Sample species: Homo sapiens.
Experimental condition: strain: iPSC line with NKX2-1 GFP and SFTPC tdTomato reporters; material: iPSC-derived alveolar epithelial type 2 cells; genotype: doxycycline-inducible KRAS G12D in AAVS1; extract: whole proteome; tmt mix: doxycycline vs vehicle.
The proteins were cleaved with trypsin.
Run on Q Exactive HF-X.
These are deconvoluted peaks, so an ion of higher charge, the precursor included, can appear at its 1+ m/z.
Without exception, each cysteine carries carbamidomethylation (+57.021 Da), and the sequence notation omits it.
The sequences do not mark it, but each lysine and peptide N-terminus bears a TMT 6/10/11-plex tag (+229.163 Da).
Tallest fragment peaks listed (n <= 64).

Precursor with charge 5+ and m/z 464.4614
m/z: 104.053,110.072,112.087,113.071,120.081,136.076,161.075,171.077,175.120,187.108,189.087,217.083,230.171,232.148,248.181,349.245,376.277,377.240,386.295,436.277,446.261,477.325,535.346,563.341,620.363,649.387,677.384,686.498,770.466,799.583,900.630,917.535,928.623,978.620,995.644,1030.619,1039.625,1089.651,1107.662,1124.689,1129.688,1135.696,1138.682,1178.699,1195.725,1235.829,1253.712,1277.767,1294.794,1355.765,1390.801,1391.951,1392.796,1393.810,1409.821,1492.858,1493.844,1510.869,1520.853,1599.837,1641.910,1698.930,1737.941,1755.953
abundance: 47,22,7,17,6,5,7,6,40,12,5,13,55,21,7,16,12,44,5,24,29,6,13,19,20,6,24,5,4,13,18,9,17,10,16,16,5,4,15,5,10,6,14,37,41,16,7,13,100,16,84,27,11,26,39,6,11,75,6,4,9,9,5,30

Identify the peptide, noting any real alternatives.
FSVGGMTDVAEIKGHRR
Confidence: 99%

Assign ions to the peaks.
- 1294.794: y9
- 1510.869: y11
- 230.171: whole tag
- 104.053: Imm-M
- 377.240: b1
- 1195.725: y8
- 175.120: y1
- 1409.821: y10
- 1178.699: y8-NH3
- 1755.953: y14
- 446.261: b2-H2O
- 436.277: a2
- 677.384: b5
- 110.072: Imm-H
- 620.363: b4
- 563.341: b3
- 995.644: y6
- 349.245: a1
- 1107.662: y7-NH3
- 535.346: a3
- 217.083: int. TD
- 1277.767: y9-NH3
- 187.108: int. SV
- 1392.796: y10-NH3
- 1493.844: y11-NH3
- 978.620: y6-NH3
- 1641.910: y12
- 1698.930: y13
- 112.087: Imm-R-NH3
- 1492.858: y11-H2O
- 120.081: Imm-F
- 649.387: a5
- 189.087: int. TD-CO
- 1737.941: y14-H2O
- 1124.689: y7

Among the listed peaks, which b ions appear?
b1, b3, b4 and b5.

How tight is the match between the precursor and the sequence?
Referenced to the computed m/z of 464.4619, the error is -1.1 ppm.